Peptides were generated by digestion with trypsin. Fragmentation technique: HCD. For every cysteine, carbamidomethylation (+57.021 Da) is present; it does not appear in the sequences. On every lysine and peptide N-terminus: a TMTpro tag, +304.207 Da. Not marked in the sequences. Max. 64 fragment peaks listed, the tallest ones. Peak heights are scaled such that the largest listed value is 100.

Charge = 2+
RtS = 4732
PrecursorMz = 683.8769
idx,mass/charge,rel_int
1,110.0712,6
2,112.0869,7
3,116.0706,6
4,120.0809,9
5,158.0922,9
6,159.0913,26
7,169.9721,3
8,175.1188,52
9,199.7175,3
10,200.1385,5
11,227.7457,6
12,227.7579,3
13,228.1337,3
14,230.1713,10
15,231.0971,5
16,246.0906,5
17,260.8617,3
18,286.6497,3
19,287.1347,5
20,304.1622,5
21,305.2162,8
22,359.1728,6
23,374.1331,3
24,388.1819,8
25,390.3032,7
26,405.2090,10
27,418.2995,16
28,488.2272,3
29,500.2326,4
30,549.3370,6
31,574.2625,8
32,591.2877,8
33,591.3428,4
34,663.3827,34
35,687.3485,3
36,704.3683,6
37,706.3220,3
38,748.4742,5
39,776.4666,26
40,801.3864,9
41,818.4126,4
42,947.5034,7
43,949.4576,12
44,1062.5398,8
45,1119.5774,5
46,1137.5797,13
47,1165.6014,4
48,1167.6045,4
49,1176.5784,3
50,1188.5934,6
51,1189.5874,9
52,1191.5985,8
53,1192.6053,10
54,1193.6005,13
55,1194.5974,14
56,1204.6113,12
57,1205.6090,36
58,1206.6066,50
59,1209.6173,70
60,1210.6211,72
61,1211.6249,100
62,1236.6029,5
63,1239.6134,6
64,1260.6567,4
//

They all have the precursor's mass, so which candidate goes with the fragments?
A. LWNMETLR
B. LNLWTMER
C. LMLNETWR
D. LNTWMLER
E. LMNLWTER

LMNLWTER, option E.

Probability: 0.99
Annotated peaks: 175.1188: y1 | 304.1622: y2 | 405.2090: y3 | 591.2877: y4 | 704.3683: y5 | 818.4126: y6 | 949.4576: y7 | 418.2995: b1 | 549.3370: b2 | 663.3827: b3 | 776.4666: b4 | 158.0922: y1-NH3 | 287.1347: y2-NH3 | 388.1819: y3-NH3 | 574.2625: y4-NH3 | 687.3485: y5-NH3 | 801.3864: y6-NH3 | 390.3032: a1 | 748.4742: a4 | 359.1728: internal MNL | 112.0869: immonium R-NH3 | 159.0913: immonium W | 305.2162: whole tag